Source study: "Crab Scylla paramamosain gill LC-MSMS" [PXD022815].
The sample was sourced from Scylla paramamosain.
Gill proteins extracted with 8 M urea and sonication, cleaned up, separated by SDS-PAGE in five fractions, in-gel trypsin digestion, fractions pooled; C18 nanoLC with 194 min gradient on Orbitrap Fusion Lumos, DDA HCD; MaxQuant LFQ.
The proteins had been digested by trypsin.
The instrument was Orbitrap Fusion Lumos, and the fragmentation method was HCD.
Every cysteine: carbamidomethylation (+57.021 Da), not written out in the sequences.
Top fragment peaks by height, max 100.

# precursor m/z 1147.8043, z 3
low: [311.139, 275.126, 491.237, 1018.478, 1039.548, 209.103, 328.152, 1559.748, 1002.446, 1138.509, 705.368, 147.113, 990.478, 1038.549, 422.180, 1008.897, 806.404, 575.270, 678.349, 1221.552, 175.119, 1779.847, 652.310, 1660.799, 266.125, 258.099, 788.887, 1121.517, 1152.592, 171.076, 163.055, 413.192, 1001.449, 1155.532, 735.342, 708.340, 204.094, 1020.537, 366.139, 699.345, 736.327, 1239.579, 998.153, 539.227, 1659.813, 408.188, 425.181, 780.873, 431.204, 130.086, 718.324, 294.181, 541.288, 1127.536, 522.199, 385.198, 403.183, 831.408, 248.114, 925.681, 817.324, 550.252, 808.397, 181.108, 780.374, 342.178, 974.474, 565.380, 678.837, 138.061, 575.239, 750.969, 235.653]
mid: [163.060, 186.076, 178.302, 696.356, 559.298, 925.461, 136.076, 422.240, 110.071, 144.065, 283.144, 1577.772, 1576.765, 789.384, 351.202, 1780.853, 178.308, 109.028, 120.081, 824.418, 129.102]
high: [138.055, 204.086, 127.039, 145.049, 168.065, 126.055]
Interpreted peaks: HexNAc fragment 138.055 | HexNAc 204.086 | HexNAc-2H2O 168.065 | HexNAc-H2O 186.076 | y(6) 696.356 | y(5) 559.298 | y(8) 925.461 | imm Y 136.076 | y(4) 422.240 | imm H 110.071 | HexNAc fragment 144.065 | a(2) 283.144 | Y0 isotope 1577.772 | Y0 1576.765 | y(3) 351.202 | Y1 isotope 1780.853 | imm F 120.081 | y(7) 824.418 | y(1)-H2O 129.102 | b(2) 311.139 | HH internal 275.126 | b(8) 1018.478 | y(9) isotope 1039.548 | HA internal 209.103 | b(9)-NH3 1138.509 | y(1) 147.113 | a(8) 990.478 | y(9) 1038.549 | Y1 1779.847 | b(5) 652.310 | QH internal 266.125 | Y0^2 788.887 | y(10) 1152.592 | HAGF internal 413.192 | b(8)-NH3 1001.449 | b(9) 1155.532 | b(6)-H2O 735.342 | y(9)-H2O 1020.537 | HexHexNAc 366.139 | b(6)-NH3 736.327 | b(4) 539.227 | b(3) 425.181 | y(1)-NH3 130.086 | y(2) 294.181 | a(9) 1127.536 | b(4)-NH3 522.199 | QHH internal 403.183 | HA-CO internal 181.108 | NNL internal 342.178
Likeliest peptide: YFNN[Glycan:HexNAc2Hex9]LTQHHAGFK 90%
Calculated monoisotopic mass: 3440.3924 Da | Mass error: -0.4 ppm | Organism: Scylla paramamosain | Order not shown by the fragments: Y1-F2